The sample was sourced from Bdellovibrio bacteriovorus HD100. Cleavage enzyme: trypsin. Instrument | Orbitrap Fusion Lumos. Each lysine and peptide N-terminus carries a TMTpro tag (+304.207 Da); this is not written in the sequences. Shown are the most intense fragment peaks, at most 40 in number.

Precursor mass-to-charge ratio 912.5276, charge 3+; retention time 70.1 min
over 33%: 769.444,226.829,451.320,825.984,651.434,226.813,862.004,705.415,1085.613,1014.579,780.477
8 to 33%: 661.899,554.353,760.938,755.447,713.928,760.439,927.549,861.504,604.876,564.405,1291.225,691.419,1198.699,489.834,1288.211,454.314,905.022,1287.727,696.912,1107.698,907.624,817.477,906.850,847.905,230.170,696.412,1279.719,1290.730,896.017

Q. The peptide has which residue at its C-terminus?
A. Lysine [K].

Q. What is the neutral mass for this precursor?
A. Computed: 2734.561 Da. Method: (m/z − 1.00728) × 3.

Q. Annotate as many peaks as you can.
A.
451.320	y1 +K
564.405	y2 +I
651.434	y3 +S
780.477	y4 +E
927.549	y5 +F
1014.579	y6 +S
1085.613	y7 +A
1198.699	y8 +L
907.624	b3 +KAV
454.314	b3++
489.834	b4++ +A
1107.698	b5 +E
554.353	b5++
604.876	b6++ +T
661.899	b7++ +N
705.415	b8++ +S
769.444	b9++ +Q
825.984	b10++ +L
861.504	b11++ +A
905.022	b12++ +S
696.412	b8-H2O++
760.439	b9-H2O++
760.938	b9-NH3++
817.477	b10-NH3++
896.017	b12-H2O++
906.850	precursor-NH3+++
696.912	b8-H2O++ iso1
862.004	b11++ iso1

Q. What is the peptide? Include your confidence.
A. KAVAETNSQLASFESIK
Confidence: 99%
Alternative assignments: n/a

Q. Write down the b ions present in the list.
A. b3, b4, b5, b6, b7, b8, b9, b10, b11 and b12.